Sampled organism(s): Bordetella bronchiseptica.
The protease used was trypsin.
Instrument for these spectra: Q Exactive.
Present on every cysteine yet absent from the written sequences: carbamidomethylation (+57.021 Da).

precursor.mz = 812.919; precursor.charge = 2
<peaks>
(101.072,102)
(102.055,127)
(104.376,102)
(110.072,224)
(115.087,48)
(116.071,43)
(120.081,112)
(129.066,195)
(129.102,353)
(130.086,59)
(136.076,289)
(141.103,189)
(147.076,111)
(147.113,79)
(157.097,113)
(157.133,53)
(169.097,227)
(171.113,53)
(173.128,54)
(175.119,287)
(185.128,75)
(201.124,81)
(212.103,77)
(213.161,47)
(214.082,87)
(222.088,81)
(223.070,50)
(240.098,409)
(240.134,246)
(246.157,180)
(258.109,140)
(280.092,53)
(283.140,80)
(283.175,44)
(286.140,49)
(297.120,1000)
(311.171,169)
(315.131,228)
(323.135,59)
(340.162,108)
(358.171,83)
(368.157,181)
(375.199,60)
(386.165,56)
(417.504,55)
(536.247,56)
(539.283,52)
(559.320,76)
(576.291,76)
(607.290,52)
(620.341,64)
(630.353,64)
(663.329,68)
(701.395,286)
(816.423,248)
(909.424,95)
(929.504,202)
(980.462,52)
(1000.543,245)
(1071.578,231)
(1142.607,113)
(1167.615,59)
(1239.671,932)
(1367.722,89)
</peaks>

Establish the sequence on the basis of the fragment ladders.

Charge 2+ and m/z 812.919 put the neutral mass of the precursor at 1623.823 Da.

y series, C-terminal end first, starting from the mass of water plus a proton (19.018):
y1 175.119: +156.101 = R
y2 246.157: +71.038 = A
y3 375.199: +129.042 = E
y5 559.320: +184.121 = a gap (could be A + L/I, in either order)
y6 630.353: +71.033 = A
y7 701.395: +71.042 = A
y8 816.423: +115.028 = D
y9 929.504: +113.081 = L/I
y10 1000.543: +71.039 = A
y11 1071.578: +71.035 = A
y12 1142.607: +71.029 = A
y13 1239.671: +97.064 = P
y(n) 1367.722: +128.051 = a gap (could be Q, or A + G, in either order)
Remainder from the last y ion to MH+: 257.11 = a gap (could be A + W, or E + Q, in either order)

b series, N-terminal residue first, counted from a proton (1.007):
b2 258.109: +257.102 = a gap (could be A + W, or C(+57.02) + P, or E + Q, in either order)
b3 315.131: +57.022 = G
b4 386.165: +71.034 = A

What the steps support is (257.102 Da)GAPAAALDAA(184.121 Da)EAR; they leave the rest open. Read L as L or I.

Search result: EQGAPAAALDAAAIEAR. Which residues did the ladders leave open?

EQ weighs 257.101, for the gap of 257.102.
AI weighs 184.121, for the gap of 184.121.
Total: 1623.822 Da calculated, 1623.823 Da from the precursor.

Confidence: 99%
Peak labels: 101.072 (imm Q) | 102.055 (a1) | 129.066 (internal GA) | 141.103 (internal AP-CO) | 157.133 (internal AL-CO) | 169.097 (internal AP) | 175.119 (y1) | 185.128 (internal AL) | 240.098 (b2-H2O) | 240.134 (internal APA) | 246.157 (y2) | 258.109 (b2) | 297.120 (b3-H2O) | 311.171 (internal APAA) | 315.131 (b3) | 358.171 (y3-NH3) | 368.157 (b4-H2O) | 375.199 (y3) | 386.165 (b4) | 536.247 (b6-H2O) | 539.283 (internal PAAALD) | 559.320 (y5) | 607.290 (b7-H2O) | 620.341 (y13++) | 630.353 (y6) | 701.395 (y7) | 816.423 (y8) | 929.504 (y9) | 1000.543 (y10) | 1071.578 (y11) | 1142.607 (y12) | 1239.671 (y13) | 1367.722 (y15)